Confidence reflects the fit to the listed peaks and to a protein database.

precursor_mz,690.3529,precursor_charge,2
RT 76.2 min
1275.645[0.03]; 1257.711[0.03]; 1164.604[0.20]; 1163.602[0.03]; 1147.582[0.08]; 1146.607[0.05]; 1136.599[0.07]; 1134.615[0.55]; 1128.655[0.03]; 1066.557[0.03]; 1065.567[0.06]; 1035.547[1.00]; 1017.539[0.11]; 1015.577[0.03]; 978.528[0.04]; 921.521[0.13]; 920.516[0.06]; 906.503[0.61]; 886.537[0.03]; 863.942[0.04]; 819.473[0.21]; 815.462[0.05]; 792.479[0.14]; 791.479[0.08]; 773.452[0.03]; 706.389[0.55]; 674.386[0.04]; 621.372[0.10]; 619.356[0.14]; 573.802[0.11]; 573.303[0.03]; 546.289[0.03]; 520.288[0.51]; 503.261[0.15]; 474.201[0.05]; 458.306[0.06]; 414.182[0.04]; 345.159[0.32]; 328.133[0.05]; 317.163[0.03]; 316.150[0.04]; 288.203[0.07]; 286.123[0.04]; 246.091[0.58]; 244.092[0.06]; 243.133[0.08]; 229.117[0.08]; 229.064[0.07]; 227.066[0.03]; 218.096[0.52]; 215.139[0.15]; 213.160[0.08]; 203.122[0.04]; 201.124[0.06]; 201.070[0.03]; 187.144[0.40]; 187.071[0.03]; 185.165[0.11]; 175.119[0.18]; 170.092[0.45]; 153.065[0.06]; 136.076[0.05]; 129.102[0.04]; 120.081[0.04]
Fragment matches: [(1035.547, "y9"), (906.503, "y8"), (246.091, "b2"), (706.389, "y6"), (1134.615, "y10"), (218.096, "a2"), (520.288, "y4"), (345.159, "b3"), (819.473, "y7"), (175.119, "y1"), (503.261, "y4-17"), (619.356, "y5"), (1017.539, "y9-18"), (229.117, "internal VE"), (229.064, "b2-17"), (201.124, "internal SL"), (474.201, "b4"), (328.133, "b3-17"), (120.081, "imm(F)"), (316.150, "internal VES"), (317.163, "a3")]
Suggested sequence: NMVESLSVPTFR
Conf.: 99%
Not ruled out: n/a
Mods: none | Theoretical neutral mass: 1378.6915 Da | Intensity explained: 63% | Protein's organism: Solanum lycopersicum | Observed mass: 1378.691 Da | Order taken from the database: N1-M2, P9-F11

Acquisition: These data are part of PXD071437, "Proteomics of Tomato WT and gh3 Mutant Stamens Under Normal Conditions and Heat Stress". Taxonomy: Solanum lycopersicum. Proteins were digested with trypsin. The experiment used Q Exactive as its mass spectrometer.